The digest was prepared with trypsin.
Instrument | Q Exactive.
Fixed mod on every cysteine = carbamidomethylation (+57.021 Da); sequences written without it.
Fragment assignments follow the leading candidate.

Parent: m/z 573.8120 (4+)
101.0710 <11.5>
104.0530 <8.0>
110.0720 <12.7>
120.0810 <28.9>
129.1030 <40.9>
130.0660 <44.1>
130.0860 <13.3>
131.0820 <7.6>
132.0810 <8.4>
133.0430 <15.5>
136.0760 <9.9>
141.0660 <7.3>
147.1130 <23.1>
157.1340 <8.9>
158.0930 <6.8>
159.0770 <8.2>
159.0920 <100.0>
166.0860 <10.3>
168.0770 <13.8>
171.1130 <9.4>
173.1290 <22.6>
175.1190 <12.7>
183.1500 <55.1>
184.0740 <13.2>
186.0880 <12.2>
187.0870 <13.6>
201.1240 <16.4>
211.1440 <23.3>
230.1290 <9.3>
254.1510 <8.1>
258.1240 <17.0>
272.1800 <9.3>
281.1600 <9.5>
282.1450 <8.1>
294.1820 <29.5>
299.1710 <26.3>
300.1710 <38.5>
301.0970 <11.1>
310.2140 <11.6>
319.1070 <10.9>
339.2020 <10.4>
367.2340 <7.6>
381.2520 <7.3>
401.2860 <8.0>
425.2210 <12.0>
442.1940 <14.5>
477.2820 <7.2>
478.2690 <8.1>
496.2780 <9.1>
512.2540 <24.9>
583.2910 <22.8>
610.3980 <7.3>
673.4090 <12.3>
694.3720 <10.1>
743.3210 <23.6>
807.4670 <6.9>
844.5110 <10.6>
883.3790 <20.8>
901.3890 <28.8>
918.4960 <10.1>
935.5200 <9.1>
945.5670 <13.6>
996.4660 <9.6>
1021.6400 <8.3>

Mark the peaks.
y1 +K 147.1130, y2 +F 294.1820, y3 +M 425.2210, y4 +S 512.2540, y5 +A 583.2910, y6 +C 743.3210, y8 +GT 901.3890, b2 +QG 186.0880, b3 +I 299.1710, b10 1021.6400, y1-H2O 129.1030, y1-NH3 130.0860, y8-H2O 883.3790, y8-H2O²⁺ 442.1940, y9-H2O 996.4660, b2-H2O 168.0770, b3-H2O 281.1600, b3-NH3 282.1450, b5-NH3 496.2780, a1 101.0710, a2 158.0930, internal-GT-CO 131.0820, internal-GT-H2O 141.0660, internal-GT 159.0770, internal-GI 171.1130, internal-PI-CO 183.1500, internal-PI 211.1440, internal-AW-CO 230.1290, internal-AW 258.1240, internal-GTC-H2O 301.0970, internal-PIV 310.2140, internal-GTC 319.1070, internal-PIVA 381.2520, immonium M 104.0530, immonium F 120.0810, immonium C(cam) 133.0430, immonium W 159.0920

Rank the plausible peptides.
QGIITKPIVAWAIGTCASMFK - 0.99

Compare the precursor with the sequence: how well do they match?
+0.8 ppm, based on a calculated m/z of 573.8115.

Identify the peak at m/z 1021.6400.
The peak at m/z 1021.6400 is assigned to b10, which represents the first 10 residues (QGIITKPIVA), charge 1+.

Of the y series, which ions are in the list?
y1, y2, y3, y4, y5, y6 and y8.

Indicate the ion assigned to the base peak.
That peak, m/z 159.0920, is immonium W: the immonium ion of tryptophan.